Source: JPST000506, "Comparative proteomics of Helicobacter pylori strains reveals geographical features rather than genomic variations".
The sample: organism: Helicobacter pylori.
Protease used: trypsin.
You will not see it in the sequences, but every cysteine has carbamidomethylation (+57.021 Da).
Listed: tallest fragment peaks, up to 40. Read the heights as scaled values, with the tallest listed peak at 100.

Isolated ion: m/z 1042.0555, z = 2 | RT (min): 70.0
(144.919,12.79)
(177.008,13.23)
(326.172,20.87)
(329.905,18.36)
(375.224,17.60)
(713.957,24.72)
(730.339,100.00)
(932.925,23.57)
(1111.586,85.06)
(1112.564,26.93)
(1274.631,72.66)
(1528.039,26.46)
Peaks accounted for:
  730.339 y6
  1111.586 y10
  1274.631 y11
  326.172 internal PDI
First choice: GITPDIVIYPGKVPENENK
Confidence in the match: 0.60